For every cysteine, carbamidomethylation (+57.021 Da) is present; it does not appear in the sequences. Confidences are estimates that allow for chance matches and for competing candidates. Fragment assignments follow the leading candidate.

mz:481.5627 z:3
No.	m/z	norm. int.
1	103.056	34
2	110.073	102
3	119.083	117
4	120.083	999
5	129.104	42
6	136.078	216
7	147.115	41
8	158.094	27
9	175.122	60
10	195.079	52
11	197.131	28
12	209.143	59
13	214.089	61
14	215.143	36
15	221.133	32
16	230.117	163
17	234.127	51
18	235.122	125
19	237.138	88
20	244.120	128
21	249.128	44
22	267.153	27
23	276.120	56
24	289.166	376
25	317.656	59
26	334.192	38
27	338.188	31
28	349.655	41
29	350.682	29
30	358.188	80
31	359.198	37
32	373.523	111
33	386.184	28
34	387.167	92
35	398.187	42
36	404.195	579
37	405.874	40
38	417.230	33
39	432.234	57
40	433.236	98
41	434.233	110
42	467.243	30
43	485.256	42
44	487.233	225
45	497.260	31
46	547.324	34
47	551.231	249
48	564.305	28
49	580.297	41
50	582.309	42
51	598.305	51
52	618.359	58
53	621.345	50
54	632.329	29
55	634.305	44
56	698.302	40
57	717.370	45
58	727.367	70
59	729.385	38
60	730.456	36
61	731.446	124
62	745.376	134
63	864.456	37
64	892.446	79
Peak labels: 175.122 (y1); 289.166 (y3); 404.195 (y4); 551.231 (y5); 276.120 (y5 2+); 698.302 (y6); 349.655 (y6 2+); 398.187 (b3); 497.260 (b4); 598.305 (b5); 745.376 (b6); 892.446 (b7); 158.094 (y1-NH3); 386.184 (y4-H2O); 387.167 (y4-NH3); 487.233 (y5-CH4SO); 244.120 (y5-CH4SO 2+); 634.305 (y6-CH4SO); 317.656 (y6-CH4SO 2+); 580.297 (b5-H2O); 727.367 (b6-H2O); 864.456 (a7); 209.143 (HV-CO internal); 221.133 (TF-CO internal); 235.122 (PH internal); 237.138 (HV internal); 249.128 (TF internal); 334.192 (PHV internal); 338.188 (HVT internal); 485.256 (HVTF internal); 582.309 (PHVTF internal); 729.385 (PHVTFF internal); 110.073 (imm. H); 120.083 (imm. F); 136.078 (imm. Y)
Best match: YPHVTFFM[Oxidation]N[Deamidated]GGR
Confidence in the match: near certain
Mods: oxidation on M8 and deamidation on N9
Elemental formula: C66H91N17O18S
Intensity explained: 72%
Cleavages seen: 8 of 11
Order not fixed by the main ion series: Y1-H3

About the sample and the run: Digested with trypsin. Which instrument and fragmentation? Q Exactive HF-X and HCD.